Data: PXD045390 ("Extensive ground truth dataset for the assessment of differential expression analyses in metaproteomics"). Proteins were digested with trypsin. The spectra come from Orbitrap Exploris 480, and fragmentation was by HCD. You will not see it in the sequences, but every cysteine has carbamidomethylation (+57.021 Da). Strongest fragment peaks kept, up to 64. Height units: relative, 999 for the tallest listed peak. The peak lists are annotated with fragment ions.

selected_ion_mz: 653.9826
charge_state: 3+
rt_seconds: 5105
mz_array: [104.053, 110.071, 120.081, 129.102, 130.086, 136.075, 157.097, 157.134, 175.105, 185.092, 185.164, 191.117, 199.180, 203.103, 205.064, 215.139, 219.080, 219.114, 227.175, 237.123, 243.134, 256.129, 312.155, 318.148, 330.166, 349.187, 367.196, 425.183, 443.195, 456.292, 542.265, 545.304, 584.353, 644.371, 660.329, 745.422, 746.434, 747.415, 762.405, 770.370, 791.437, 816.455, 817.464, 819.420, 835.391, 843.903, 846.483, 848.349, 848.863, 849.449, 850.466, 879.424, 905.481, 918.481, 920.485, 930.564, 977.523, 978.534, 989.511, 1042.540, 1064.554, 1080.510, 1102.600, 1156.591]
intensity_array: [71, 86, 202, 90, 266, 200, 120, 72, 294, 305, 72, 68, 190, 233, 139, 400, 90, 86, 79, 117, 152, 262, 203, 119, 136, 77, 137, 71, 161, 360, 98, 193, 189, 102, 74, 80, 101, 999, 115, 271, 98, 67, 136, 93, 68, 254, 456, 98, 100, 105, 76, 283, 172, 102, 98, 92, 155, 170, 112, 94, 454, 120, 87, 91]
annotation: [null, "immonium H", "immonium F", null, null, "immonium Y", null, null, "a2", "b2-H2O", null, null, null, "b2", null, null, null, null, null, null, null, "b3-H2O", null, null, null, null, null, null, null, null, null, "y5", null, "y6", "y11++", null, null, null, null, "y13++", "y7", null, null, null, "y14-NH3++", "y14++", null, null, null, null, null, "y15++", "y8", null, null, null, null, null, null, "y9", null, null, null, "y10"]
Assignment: TTAFGYYNHNFVGLAER 0.99
PTMs: none
Mass error: -0.8 ppm
Bonds covered: 10 of 16
Stretches of unproven order: G5-Y6, G13-R17
Looks chimeric with: ELSMVYQPIAR (2+), giving b2 243.134; b3 330.166; y4 456.292; y5 584.353; y6 747.415; y7 846.483; y8 977.523; y9 1064.554